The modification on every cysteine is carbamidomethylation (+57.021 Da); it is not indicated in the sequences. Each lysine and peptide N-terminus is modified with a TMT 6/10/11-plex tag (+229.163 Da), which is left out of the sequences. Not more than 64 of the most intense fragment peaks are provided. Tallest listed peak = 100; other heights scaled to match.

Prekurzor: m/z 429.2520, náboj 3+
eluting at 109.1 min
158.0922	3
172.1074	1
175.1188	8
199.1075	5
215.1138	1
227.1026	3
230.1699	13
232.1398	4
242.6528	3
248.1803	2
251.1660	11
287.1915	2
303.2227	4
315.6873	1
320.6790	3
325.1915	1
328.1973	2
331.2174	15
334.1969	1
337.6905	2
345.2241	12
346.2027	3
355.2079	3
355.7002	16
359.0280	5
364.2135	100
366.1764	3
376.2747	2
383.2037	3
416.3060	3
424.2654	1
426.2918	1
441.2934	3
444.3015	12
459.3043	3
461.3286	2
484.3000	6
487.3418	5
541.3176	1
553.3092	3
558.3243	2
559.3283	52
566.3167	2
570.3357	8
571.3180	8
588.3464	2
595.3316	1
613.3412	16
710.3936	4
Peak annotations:
- 158.09: y(1)-NH3
- 175.12: y(1)
- 199.11: int PE-CO
- 215.11: y(2)-NH3
- 227.10: int PE
- 230.17: cleaved tag
- 232.14: y(2)
- 242.65: y(4)-NH3(2+)
- 251.17: y(4)(2+)
- 303.22: a(1)
- 315.69: y(5)(2+)
- 328.20: y(3)-NH3
- 331.22: b(1)
- 345.22: y(3)
- 355.21: y(6)-H2O(2+)
- 355.70: y(6)-NH3(2+)
- 364.21: y(6)(2+)
- 383.20: int PER
- 416.31: a(2)
- 426.29: b(2)-H2O
- 444.30: b(2)
- 484.30: y(4)-NH3
- 541.32: b(3)-H2O
- 553.31: int PERLG
- 559.33: b(3)
- 613.34: y(5)-NH3
- 710.39: y(6)-NH3
Peptide call: TLDPERLGR
Probability correct: 99%
Calculated mass: 1284.7353 Da | Intensity explained: 83% | Bond coverage: 8 of 8 | Protein: Complement C3 (C3, P01024) | Neutral mass: 1284.734 Da | Order taken from the database: none

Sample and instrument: Origin (species): Homo sapiens. Protease for the digest: trypsin. Instrument = Q Exactive; fragmentation = HCD.